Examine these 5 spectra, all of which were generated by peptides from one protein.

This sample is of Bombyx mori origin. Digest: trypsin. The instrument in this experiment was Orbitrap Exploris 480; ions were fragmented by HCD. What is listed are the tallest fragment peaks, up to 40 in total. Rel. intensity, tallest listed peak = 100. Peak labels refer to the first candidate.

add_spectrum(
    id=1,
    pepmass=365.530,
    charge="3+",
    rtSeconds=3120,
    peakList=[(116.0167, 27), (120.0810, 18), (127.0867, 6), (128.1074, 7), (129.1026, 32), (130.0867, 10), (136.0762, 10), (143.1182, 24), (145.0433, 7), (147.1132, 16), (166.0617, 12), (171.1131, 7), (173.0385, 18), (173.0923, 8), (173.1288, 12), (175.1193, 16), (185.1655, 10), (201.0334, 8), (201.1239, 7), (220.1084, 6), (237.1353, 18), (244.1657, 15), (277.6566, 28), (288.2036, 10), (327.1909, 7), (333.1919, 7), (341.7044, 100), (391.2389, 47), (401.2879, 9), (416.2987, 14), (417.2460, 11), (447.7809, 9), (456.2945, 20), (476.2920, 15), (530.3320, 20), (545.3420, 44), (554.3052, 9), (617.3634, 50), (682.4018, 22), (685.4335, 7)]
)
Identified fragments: {"147.1132": "y1 +K", "416.2987": "y3 +LR", "545.3420": "y4 +E", "682.4018": "y5 +H", "341.7044": "y5++", "391.2389": "y6++ +V", "447.7809": "y7++ +L", "476.2920": "y8++ +G", "201.0334": "b2 +C(+39.99)G", "129.1026": "y1-H2O", "130.0867": "y1-NH3", "333.1919": "y5-NH3++", "116.0167": "a1", "173.0385": "a2", "143.1182": "internal GL-CO", "171.1131": "internal GL", "237.1353": "internal VH"}
Plausible peptides:
* C(+39.99)GLVHELRK (very likely)

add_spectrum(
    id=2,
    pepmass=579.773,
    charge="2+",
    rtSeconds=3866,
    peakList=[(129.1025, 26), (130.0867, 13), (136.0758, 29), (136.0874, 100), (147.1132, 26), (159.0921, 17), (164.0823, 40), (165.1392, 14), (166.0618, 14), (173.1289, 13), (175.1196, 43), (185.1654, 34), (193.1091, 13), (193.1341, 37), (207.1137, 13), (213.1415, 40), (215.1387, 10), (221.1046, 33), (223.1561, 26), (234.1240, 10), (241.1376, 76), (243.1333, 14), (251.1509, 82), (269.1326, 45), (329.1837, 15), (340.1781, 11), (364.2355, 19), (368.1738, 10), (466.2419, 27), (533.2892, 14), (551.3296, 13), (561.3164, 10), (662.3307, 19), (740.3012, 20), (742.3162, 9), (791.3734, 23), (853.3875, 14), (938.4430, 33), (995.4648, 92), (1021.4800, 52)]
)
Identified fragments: {"175.1196": "y1 +R", "533.2892": "y4 +NLM", "662.3307": "y5 +E", "791.3734": "y6 +E", "938.4430": "y7 +F", "995.4648": "y8 +G", "164.0823": "b1 +(+26.02)-H", "221.1046": "b2 +G", "368.1738": "b3 +F", "740.3012": "b6 +EEN", "853.3875": "b7 +L", "136.0874": "a1", "193.1091": "a2", "340.1781": "a3"}
Plausible peptides:
* (+26.02)-HGFEENLMR (very likely)

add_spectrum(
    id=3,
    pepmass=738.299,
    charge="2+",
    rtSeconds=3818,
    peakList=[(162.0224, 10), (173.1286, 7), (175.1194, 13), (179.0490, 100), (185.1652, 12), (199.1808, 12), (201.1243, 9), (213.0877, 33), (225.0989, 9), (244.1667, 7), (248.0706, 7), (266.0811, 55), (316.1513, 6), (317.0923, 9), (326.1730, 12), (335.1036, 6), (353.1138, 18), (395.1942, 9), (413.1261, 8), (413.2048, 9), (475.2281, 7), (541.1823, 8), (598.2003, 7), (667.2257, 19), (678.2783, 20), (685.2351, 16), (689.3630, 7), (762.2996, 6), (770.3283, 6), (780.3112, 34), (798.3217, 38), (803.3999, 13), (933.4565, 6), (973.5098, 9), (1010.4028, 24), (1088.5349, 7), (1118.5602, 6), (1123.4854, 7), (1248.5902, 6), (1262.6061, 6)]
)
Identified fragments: {"179.0490": "y1 +C(+57.02)", "266.0811": "y2 +S", "353.1138": "y3 +S", "678.2783": "y6 +PDI", "413.1261": "b3 +N(+0.98)HC(+57.02)", "541.1823": "b4 +Q", "598.2003": "b5 +G", "685.2351": "b6 +S", "798.3217": "b7 +L", "1010.4028": "b9 +PD", "1123.4854": "b10 +I", "248.0706": "y2-H2O", "335.1036": "y3-H2O", "667.2257": "b6-H2O", "780.3112": "b7-H2O", "225.0989": "a2", "770.3283": "a7", "173.1286": "internal SL-CO", "201.1243": "internal SL", "213.0877": "internal PD", "316.1513": "internal DIS", "326.1730": "internal LPD", "413.2048": "internal SLPD"}
Plausible peptides:
* N(+0.98)HC(+57.02)QGSLPDISSC(+57.02) (near certain)

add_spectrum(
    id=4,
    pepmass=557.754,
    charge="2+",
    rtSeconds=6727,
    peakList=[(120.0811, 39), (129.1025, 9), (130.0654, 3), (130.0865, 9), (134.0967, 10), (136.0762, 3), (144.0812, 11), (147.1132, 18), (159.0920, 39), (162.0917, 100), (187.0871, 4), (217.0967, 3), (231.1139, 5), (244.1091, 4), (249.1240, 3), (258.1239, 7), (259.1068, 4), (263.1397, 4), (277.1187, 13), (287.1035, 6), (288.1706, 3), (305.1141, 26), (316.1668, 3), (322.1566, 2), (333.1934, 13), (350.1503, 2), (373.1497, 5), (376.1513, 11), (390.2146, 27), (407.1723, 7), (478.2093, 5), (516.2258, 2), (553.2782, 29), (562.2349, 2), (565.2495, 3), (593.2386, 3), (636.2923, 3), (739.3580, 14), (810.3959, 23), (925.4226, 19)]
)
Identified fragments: {"147.1132": "y1 +K", "333.1934": "y2 +W", "390.2146": "y3 +G", "553.2782": "y4 +Y", "739.3580": "y5 +W", "810.3959": "y6 +A", "925.4226": "y7 +D", "305.1141": "b2 +(+42.01)-FD", "376.1513": "b3 +A", "562.2349": "b4 +W", "129.1025": "y1-H2O", "130.0865": "y1-NH3", "316.1668": "y2-NH3", "287.1035": "b2-H2O", "162.0917": "a1", "277.1187": "a2", "244.1091": "internal GW", "258.1239": "internal AW", "322.1566": "internal WY-CO", "350.1503": "internal WY", "373.1497": "internal DAW", "407.1723": "internal WYG", "478.2093": "internal AWYG", "120.0811": "immonium F", "136.0762": "immonium Y", "159.0920": "immonium W"}
Plausible peptides:
* (+42.01)-FDAWYGWK (very likely)

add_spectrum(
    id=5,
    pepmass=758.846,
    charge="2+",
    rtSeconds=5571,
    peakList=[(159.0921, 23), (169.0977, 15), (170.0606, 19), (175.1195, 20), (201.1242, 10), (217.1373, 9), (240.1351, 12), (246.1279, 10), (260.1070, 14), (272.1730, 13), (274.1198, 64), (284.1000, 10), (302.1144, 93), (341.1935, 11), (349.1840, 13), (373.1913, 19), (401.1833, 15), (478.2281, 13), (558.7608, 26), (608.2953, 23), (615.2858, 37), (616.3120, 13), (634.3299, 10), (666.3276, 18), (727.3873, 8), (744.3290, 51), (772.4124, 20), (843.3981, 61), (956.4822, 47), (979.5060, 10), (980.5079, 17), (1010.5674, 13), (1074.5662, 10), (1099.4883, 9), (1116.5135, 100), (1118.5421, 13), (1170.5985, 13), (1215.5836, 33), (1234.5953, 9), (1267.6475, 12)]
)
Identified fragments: {"175.1195": "y1 +R", "349.1840": "y3 +SS", "478.2281": "y4 +E", "615.2858": "y5 +H", "744.3290": "y6 +E", "843.3981": "y7 +V", "956.4822": "y8 +L", "1116.5135": "y9 +C(+57.02)", "558.7608": "y9++", "1215.5836": "y10 +V", "608.2953": "y10++", "302.1144": "b2 +N(+0.98)W", "401.1833": "b3 +V", "1099.4883": "y9-NH3", "274.1198": "a2", "373.1913": "a3", "260.1070": "internal VC(+57.02)", "159.0921": "immonium W"}
Plausible peptides:
* N(+0.98)WVC(+57.02)LVEHESSR (near certain)

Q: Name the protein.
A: Lysozyme (P48816).

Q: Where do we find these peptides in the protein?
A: CGLVHELRK (24-32), HGFEENLMR (33-41), NWVCLVEHESSR (42-53), FDAWYGWK (117-124), NHCQGSLPDISSC (125-137).

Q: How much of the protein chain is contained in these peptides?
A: That is 51 of 137 residues, so 37%.